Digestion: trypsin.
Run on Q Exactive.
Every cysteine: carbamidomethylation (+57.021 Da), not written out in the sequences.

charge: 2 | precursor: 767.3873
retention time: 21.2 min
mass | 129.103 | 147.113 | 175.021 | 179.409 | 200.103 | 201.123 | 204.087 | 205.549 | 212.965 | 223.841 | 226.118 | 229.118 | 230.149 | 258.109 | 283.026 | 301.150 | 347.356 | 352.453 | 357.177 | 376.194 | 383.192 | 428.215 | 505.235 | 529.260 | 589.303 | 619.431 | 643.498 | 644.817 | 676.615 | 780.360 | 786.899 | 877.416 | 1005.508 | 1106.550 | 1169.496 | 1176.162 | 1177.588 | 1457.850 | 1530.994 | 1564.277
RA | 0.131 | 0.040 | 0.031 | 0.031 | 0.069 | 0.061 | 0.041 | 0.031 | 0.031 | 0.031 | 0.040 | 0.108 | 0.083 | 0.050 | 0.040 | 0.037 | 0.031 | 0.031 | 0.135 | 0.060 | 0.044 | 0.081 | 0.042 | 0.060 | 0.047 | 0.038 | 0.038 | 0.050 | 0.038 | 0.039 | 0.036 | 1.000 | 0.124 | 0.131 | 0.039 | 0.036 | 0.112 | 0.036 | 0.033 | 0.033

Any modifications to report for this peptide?
No, none.

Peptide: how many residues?
The peptide is 14 residues long.

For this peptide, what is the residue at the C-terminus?
The residue is arginine (R).

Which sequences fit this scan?
VEQATKPQFESGGR
Certainty: very strong, 99%

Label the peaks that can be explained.
200.103 (internal-QA), 201.123 (a2), 226.118 (internal-PQ), 229.118 (b2), 230.149 (internal-TK), 258.109 (internal-EQ), 301.150 (internal-QAT), 357.177 (b3), 376.194 (y4), 428.215 (b4), 505.235 (y5), 529.260 (b5), 589.303 (y11²⁺), 644.817 (y12-NH3²⁺), 780.360 (y7), 877.416 (y8), 1005.508 (y9), 1106.550 (y10), 1177.588 (y11)

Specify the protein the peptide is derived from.
RNA binding motif protein X-linked (rbmx, A0A671UZJ1), residues 81 to 94.

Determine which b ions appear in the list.
b2, b3, b4 and b5.

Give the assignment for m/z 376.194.
m/z 376.194 is labelled y4, which refers to the last 4 residues (SGGR), charge 1+.